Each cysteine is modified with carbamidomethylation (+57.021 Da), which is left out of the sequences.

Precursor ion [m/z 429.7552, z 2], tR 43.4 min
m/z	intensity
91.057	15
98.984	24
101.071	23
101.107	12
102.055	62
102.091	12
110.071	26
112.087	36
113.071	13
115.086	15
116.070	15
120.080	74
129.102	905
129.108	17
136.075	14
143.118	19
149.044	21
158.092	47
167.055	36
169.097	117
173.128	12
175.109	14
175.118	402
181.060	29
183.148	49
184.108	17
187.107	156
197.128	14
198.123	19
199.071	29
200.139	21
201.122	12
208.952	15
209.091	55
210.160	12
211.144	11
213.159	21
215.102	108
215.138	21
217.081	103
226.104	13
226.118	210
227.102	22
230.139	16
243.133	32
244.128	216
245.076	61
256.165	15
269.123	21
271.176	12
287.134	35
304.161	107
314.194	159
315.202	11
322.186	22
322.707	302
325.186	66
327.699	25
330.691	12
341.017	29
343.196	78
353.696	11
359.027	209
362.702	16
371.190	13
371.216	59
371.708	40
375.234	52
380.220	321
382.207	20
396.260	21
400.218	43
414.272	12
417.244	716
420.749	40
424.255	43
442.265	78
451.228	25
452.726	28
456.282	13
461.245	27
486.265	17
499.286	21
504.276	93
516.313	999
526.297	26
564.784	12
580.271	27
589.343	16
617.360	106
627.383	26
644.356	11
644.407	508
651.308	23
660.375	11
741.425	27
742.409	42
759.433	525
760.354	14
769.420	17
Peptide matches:
1. VDKVLER - confident
PTMs: none
Precursor error: -1.4 ppm
Intensity explained: 64%
Backbone bonds with an ion: 6 of 6
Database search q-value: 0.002
Cleavage: one end was not made by the enzyme
Residues the ladder does not order: none
Peak assignments:
y4	516.31
y3	417.24
y6	759.43
y5	644.41
y1	175.12
y6++	380.22
y5++	322.71
DK internal	244.13
y5-NH3++	314.19
a2	187.11
b2	215.10
y2	304.16
b3	343.20
b4	442.27
b3-H2O	325.19
immonium E	102.06
y6-H2O++	371.22
y1-NH3	158.09
y3-NH3	400.22
b4-H2O	424.26
y6-NH3	742.41
p-H2O++	420.75
y6-NH3++	371.71
immonium R-NH3	112.09
y2-NH3	287.13
LE internal	243.13
y6-H2O	741.43
y5-NH3	627.38
LE-CO internal	215.14
VL internal	213.16
y4-NH3	499.29
DKVL internal	456.28
a4	414.27
immonium K	101.11
a3	315.20

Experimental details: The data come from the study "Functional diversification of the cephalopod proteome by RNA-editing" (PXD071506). The study's record names Homo sapiens and Doryteuthis pealeii. Protein digestion was performed with trypsin. The spectra come from Orbitrap Exploris 480, and fragmentation was by HCD.